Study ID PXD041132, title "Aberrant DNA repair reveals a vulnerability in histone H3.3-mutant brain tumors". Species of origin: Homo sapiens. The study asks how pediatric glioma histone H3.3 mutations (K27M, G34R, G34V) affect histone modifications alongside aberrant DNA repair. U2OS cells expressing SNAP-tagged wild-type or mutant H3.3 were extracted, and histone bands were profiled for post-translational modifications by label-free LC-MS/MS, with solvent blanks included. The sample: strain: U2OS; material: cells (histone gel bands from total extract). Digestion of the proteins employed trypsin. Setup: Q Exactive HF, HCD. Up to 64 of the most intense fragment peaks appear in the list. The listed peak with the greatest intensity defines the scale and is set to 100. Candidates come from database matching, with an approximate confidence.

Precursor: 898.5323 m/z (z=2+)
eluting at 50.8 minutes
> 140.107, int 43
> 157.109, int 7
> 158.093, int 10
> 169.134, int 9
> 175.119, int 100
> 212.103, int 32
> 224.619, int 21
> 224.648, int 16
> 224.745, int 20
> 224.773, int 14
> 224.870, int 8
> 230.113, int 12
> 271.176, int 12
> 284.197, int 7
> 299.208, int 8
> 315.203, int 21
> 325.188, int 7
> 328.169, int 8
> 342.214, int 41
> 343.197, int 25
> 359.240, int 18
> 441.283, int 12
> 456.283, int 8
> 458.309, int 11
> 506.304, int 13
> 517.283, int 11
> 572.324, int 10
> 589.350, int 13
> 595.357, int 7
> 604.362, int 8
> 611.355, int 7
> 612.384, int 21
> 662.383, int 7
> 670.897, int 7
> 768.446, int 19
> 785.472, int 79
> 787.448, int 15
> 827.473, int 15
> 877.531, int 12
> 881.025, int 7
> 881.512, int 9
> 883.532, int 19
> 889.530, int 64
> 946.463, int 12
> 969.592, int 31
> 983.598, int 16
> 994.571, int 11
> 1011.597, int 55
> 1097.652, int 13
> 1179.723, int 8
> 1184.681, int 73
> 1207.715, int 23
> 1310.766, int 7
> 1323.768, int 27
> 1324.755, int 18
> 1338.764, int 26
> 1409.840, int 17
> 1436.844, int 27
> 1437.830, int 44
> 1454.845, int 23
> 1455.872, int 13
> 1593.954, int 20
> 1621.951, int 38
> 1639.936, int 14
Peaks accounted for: 175.119: y1, 359.240: y2, 458.309: y3, 589.350: y4, 785.472: y6, 969.592: y7, 1097.652: y8, 1184.681: y9, 670.897: y10++, 230.113: b3, 343.197: b4, 456.283: b5, 612.384: b6, 827.473: b8, 1011.597: b9, 506.304: b9++, 1207.715: b11, 604.362: b11++, 1338.764: b12, 1437.830: b13, 1621.951: b14, 157.109: y1-H2O, 158.093: y1-NH3, 342.214: y2-NH3, 441.283: y3-NH3, 572.324: y4-NH3, 768.446: y6-NH3, 1323.768: y10-NH3, 662.383: y10-NH3++, 1436.844: y11-NH3, 212.103: b3-H2O, 325.188: b4-H2O, 595.357: b6-NH3, 994.571: b9-NH3, 315.203: a4, 983.598: a9, 1179.723: a11, 1310.766: a12, 1409.840: a13, 1593.954: a14, 889.530: prec-H2O++, 284.197: internal-VK(+56.03), 328.169: internal-PVM, 611.355: internal-PVMVK(+56.03)
Match: ASAILRSQK(+56.03)PVMVK(+56.03)R, 0.90
Calculated monoisotopic mass: 1795.0502 Da | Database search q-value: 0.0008 | Source protein: Large ribosomal subunit protein eL28 (RPL28, P46779) | Measured neutral mass: 1795.050 Da | Residues whose order the peaks leave open: A1-A3, P10-V11